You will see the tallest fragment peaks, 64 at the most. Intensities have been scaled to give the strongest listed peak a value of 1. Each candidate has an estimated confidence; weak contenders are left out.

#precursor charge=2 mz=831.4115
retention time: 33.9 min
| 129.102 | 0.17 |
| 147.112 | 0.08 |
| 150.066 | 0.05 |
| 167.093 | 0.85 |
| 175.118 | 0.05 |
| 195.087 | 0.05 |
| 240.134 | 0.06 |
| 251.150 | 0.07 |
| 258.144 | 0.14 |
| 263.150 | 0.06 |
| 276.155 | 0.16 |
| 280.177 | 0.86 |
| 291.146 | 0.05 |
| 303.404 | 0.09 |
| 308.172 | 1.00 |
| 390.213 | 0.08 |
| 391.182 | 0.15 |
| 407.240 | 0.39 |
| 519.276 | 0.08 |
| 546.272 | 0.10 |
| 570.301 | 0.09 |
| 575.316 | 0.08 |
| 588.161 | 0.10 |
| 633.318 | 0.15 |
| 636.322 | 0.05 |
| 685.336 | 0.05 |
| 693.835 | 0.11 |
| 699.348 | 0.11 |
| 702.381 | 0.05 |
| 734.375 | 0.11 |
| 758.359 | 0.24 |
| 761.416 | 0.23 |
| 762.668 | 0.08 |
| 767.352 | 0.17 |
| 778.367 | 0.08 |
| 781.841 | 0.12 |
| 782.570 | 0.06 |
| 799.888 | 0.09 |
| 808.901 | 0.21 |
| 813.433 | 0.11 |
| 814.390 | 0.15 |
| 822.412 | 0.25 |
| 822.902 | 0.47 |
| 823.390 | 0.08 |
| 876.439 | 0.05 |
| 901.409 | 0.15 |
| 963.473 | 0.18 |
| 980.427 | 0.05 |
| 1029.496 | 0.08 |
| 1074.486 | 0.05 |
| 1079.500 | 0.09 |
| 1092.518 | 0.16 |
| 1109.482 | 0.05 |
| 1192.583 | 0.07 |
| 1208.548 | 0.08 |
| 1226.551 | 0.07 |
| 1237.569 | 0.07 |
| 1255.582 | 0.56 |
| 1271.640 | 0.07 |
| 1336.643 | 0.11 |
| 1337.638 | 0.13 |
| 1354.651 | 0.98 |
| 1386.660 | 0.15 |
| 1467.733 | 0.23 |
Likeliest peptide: (cam)-HLVYESDKNKDEK
How sure: highly likely
Alternatives: none in contention
Modifications: carbamidomethylation on the N-terminus
Monoisotopic mass: 1660.8057 Da
Backbone bonds with an ion: 12 of 12
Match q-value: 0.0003
Source protein: Reticulocalbin-1 (RCN1, Q15293)
Protein positions: 287-299
Protein's organism: Homo sapiens
Stretches of unproven order: none
Labelled peaks:
129.102	y1-H2O
147.112	y1
167.093	a1
195.087	b1
258.144	y2-H2O
276.155	y2
280.177	a2
308.172	b2
391.182	y3
407.240	b3
519.276	y4
570.301	b4
633.318	y5
636.322	b10^2
693.835	b11^2
699.348	b5
734.375	y12^2
758.359	b12^2
761.416	y6
822.412	p-H2O^2
822.902	p-NH3^2
876.439	y7
901.409	b7
963.473	y8
1029.496	b8
1092.518	y9
1237.569	y10-H2O
1255.582	y10
1271.640	b10
1336.643	y11-H2O
1337.638	y11-NH3
1354.651	y11
1386.660	b11
1467.733	y12

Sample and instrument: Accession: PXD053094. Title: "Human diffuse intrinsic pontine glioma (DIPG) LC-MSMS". Material from Homo sapiens was analysed. Whole-cell lysates of DIPG cells immunoprecipitated with anti-Flag affinity gel, eluates run on SDS-PAGE, Coomassie-stained bands excised, in-gel digested and analysed by LC-MS/MS on a Q Exactive HF; database search against human UniProt at 1% FDR. Sample conditions: material: anti-Flag immunoprecipitate from whole-cell lysate; extract: Flag affinity pull-down, SDS-PAGE gel bands. The proteins were cleaved with trypsin. Instrument: Q Exactive HF, HCD.